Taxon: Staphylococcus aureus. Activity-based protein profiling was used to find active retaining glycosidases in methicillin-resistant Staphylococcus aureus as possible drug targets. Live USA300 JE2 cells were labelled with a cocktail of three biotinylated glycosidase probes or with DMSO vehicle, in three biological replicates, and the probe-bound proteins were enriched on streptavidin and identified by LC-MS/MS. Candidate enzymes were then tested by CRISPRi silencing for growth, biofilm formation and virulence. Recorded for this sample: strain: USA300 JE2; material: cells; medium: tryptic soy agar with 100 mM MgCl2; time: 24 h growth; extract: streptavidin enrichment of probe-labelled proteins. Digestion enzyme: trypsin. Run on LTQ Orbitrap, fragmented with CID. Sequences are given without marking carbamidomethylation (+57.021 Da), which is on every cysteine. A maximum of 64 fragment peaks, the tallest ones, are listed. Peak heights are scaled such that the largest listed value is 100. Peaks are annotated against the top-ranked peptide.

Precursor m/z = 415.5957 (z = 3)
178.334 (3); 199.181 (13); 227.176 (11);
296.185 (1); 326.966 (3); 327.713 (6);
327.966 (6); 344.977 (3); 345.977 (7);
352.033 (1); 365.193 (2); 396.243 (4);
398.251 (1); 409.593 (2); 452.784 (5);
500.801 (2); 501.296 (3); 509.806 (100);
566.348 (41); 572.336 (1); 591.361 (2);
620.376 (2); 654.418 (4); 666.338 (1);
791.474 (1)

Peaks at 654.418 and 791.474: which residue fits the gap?
A difference of 137.056 is observed; it matches histidine (H), residue mass 137.059.

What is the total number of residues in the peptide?
11 residues long.

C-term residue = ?
Lysine, written K.

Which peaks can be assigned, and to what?
654.42 -> y6, 327.71 -> y6 2+, 791.47 -> y7 +H, 396.24 -> y7 2+, 452.78 -> y8 2+ +I, 509.81 -> y9 2+ +N, 566.35 -> y10 2+ +L, 227.18 -> b2 +IL, 591.36 -> b5 +NIH, 296.19 -> b5 2+, 500.80 -> y9-H2O 2+, 501.30 -> y9-NH3 2+, 199.18 -> a2, 409.59 -> precursor-H2O 3+, 365.19 -> int NIH

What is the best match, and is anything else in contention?
ILNIHPSLLPK (0.99)

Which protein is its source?
Phosphoribosylglycinamide formyltransferase (purN, P65897), residues 106 to 116.

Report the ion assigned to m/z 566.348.
Ion: y10 2+. m/z: 566.348. Corresponds to the last 10 residues (LNIHPSLLPK), charge 2+.

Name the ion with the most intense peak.
The m/z 509.806 peak is y9 2+, meaning the last 9 residues (NIHPSLLPK), charge 2+.